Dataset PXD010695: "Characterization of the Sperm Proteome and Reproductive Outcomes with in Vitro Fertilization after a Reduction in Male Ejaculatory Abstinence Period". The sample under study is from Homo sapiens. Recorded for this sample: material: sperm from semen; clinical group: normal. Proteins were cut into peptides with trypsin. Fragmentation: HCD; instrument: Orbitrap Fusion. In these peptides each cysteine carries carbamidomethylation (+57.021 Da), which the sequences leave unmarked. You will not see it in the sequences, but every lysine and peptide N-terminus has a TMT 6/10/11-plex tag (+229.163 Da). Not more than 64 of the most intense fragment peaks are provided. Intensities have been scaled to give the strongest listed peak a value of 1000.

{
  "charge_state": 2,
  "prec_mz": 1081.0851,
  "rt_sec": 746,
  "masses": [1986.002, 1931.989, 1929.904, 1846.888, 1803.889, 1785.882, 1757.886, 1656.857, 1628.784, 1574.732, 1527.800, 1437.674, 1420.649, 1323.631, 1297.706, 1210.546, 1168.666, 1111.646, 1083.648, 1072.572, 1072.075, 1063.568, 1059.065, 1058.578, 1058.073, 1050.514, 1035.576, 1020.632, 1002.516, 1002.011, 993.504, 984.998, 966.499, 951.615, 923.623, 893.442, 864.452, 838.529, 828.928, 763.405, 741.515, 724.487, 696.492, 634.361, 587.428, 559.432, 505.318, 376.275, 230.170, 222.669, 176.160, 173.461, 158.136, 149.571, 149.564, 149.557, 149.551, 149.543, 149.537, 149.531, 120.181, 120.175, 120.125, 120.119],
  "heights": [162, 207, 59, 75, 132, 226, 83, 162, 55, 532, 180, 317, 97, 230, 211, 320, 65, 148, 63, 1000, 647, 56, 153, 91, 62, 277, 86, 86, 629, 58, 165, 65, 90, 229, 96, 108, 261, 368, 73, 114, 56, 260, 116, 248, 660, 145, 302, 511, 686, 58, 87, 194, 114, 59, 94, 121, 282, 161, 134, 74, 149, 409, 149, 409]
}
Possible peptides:
1. KHNLCGETEEEK (confidence 99%)
Calculated monoisotopic mass: 2160.1454 Da
Share of listed intensity explained: 65%
Backbone bonds with an ion: 11 of 11
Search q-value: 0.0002
Precursor neutral mass: 2160.156 Da
Order not fixed by the main ion series: none
Peaks accounted for: 1072.572 = precursor-17^2 | 230.170 = tag ion | 587.428 = b1 | 1072.075 = precursor-18^2 | 1574.732 = y11 | 376.275 = y1 | 838.529 = b3 | 1210.546 = y8 | 1437.674 = y10 | 505.318 = y2 | 1050.514 = y7 | 864.452 = y5 | 724.487 = b2 | 634.361 = y3 | 1323.631 = y9 | 951.615 = b4 | 1785.882 = b11 | 1297.706 = b7 | 1527.800 = b9 | 1656.857 = b10 | 1111.646 = b5 | 559.432 = a1 | 696.492 = a2 | 763.405 = y4 | 893.442 = b11^2 | 1420.649 = y10-17 | 923.623 = a4 | 1757.886 = a11 | 828.928 = b10^2 | 1168.666 = b6 | 1083.648 = a5